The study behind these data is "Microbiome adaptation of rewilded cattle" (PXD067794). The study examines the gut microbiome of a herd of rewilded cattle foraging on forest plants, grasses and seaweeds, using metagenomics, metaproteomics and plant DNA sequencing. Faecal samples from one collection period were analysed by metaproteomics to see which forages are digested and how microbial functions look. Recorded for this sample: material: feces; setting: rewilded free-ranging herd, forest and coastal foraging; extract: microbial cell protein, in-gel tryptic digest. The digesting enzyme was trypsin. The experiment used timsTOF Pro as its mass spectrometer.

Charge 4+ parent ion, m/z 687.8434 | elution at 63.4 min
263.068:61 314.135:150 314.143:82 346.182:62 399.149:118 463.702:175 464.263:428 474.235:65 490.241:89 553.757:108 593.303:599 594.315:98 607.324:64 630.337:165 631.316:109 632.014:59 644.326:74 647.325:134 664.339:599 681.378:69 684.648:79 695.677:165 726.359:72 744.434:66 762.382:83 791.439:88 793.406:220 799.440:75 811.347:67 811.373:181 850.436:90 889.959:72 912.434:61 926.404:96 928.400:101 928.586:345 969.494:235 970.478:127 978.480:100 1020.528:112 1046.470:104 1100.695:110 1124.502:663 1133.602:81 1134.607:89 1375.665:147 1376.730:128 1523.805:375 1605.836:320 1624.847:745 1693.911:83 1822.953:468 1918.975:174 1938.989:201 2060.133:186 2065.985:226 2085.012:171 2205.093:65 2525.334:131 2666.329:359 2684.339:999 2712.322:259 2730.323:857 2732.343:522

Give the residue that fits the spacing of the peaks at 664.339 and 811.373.
The gap amounts to 147.034; the matching residue is methionine (M) with oxidation at residue mass 147.035.

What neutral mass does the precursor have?
Neutral mass = 4 × (m/z − 1.00728) = 2747.344 Da.

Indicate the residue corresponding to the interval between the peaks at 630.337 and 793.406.
Difference 163.069, in line with tyrosine (Y) (residue mass 163.063).

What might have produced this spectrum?
RTPFGAYGGLLKDFTPTDM[Oxidation]AEFAAR [high]

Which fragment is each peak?
1624.847 [b15], 1124.502 [y10], 664.339 [y6], 593.303 [y5], 1822.953 [b17], 464.263 [y4], 1523.805 [b14], 969.494 [b18^2], 793.406 [b7], 811.373 [y7], 463.702 [y8^2], 2085.012 [b19], 630.337 [b6], 695.677 [b19^3], 314.135 [int(PTD)], 647.325 [y6-NH3], 1376.730 [b13], 1020.528 [b10], 553.757 [y10-H2O^2], 978.480 [y18^2], 926.404 [y8], 1134.607 [b11 iso1], 1133.602 [b11], 263.068 [int(DM[Oxidation])]

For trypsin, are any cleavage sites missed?
Total missed: 2 (after R1 and K12).

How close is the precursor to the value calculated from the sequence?
Taking 687.8417 as the calculated m/z, the error equals +2.5 ppm.

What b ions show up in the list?
b6, b7, b10, b11, b13, b14, b15, b17, b18 and b19.

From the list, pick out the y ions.
y4, y5, y6, y7, y8, y10 and y18.